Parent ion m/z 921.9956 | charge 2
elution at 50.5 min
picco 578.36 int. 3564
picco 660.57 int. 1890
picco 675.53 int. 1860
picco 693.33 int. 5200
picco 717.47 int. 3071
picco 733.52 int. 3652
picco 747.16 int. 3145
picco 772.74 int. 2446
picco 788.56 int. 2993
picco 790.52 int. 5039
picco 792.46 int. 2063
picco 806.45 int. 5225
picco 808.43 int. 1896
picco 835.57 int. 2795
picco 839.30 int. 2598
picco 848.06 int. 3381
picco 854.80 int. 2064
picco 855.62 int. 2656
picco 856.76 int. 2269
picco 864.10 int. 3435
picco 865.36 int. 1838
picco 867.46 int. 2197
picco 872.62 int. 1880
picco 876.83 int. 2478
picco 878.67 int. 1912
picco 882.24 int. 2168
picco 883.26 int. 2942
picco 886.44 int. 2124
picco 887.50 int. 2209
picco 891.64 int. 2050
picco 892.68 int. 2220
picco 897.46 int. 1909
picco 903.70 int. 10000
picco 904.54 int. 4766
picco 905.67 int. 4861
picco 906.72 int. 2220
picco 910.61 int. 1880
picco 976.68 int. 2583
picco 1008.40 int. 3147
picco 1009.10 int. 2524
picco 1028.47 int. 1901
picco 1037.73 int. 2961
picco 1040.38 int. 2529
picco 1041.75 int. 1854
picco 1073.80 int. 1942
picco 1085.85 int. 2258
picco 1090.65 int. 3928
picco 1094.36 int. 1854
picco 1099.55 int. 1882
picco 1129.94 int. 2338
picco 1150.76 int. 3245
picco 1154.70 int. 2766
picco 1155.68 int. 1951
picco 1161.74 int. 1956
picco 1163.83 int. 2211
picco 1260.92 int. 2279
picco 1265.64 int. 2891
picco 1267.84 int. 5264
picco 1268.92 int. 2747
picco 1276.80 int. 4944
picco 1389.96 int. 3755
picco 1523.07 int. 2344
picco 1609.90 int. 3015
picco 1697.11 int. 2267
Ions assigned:
y5 578.36
y6 693.33
y7 806.45
y8 905.67
y9 976.68
y10 1090.65
y11 1161.74
y12 1276.80
y13 1389.96
b8 867.46
b10 1037.73
b11 1150.76
b12 1265.64
b14 1523.07
b15 1609.90
b16 1697.11
y8-18 887.50
y8 isotope 906.72
Sequence: LLNIIDANAVLDKESSQ
Confidence: 99%
Other candidates: none
PTMs: none
Molecular formula: C79H135N21O29
Calculated monoisotopic mass: 1841.9735 Da
Precursor error: +1.7 ppm
Intensity explained: 32%
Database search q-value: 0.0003
Protein: Chemotaxis protein CheW (cheW, P39802)
Residues: 133-149
Neutral mass: 1841.977 Da
Cleavage: one end was not made by the enzyme
Residues the ladder does not order: L1-I4, K13-E14

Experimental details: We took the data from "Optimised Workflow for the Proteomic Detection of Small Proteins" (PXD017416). Origin (species): Bacillus subtilis subsp. subtilis str. 168. Sample conditions: strain: 168 trp+; material: cells (intracellular proteins); extract: Arg-C digest; method: LTQ Orbitrap Elite, CID. Tandem mass spectra were obtained by CID. Fragment tolerance: 0.5 m/z.